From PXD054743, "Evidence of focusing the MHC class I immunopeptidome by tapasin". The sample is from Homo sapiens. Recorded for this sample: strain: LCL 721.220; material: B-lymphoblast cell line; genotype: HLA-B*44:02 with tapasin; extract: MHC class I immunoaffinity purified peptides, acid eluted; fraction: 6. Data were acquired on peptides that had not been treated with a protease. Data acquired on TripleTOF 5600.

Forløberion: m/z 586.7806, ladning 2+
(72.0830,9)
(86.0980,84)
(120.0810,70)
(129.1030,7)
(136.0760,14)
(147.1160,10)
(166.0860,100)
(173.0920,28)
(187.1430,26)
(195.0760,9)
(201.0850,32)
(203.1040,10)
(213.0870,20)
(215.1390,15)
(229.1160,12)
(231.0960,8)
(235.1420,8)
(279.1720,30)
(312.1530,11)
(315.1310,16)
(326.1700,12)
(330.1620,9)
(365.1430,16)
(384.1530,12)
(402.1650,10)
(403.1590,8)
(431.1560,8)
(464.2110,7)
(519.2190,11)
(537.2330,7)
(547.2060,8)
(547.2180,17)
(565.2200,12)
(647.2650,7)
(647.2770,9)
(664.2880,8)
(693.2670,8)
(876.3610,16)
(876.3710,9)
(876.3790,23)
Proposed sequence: AENSYVETLF - 99%
Explained intensity: 79% | Bond coverage: 7 of 9 | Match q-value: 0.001 | Protein's organism: Homo sapiens | Observed mass: 1171.547 Da | Residues whose order the peaks leave open: A1-E2, E7-T8
Interpreted peaks: 166.09 y1 | 279.17 y2 | 201.09 b2 | 315.13 b3 | 402.17 b4 | 565.22 b5 | 664.29 b6 | 384.15 b4-H2O | 547.22 b5-H2O | 647.27 b6-NH3 | 876.37 b8-H2O | 173.09 a2 | 537.23 a5 | 187.14 int. TL-CO | 203.10 int. ET-CO | 213.09 int. ET-H2O | 215.14 int. TL | 229.12 int. VE | 231.10 int. ET | 365.14 int. NSY | 464.21 int. NSYV | 72.08 immonium V | 86.10 immonium L/I | 120.08 immonium F | 136.08 immonium Y